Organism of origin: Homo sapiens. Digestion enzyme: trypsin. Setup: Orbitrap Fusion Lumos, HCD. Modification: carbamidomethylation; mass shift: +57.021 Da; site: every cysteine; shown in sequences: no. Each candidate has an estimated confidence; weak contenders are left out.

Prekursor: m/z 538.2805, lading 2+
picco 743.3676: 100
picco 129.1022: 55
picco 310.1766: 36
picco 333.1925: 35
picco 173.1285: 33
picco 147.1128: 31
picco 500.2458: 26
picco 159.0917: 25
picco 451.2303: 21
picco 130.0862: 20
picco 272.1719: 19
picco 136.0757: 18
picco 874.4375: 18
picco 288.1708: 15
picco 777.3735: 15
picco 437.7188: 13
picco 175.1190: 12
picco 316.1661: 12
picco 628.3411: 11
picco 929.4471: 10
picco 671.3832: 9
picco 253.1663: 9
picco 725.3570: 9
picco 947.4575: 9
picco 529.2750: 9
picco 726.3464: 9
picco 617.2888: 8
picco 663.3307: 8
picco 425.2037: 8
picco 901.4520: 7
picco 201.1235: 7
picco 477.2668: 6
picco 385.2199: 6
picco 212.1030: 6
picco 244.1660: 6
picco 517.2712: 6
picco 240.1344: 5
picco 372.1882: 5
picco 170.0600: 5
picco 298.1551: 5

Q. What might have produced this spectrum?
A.
* IRDDKDWK [99%]

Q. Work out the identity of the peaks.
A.
743.37	b6
129.10	y1-H2O
333.19	y2
147.11	y1
500.25	b4
159.09	immonium W
130.09	y1-NH3
316.17	y2-NH3
628.34	b5
929.45	b7
253.17	b2-NH3
725.36	b6-H2O
529.28	precursor-H2O++
726.35	b6-NH3
901.45	a7
385.22	b3
372.19	b6++

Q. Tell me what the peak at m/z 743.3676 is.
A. That's b6 at m/z 743.3676, in other words the first 6 residues (IRDDKD), charge 1+.

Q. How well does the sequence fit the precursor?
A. The m/z should be 538.2802 in theory, so the error is +0.6 ppm.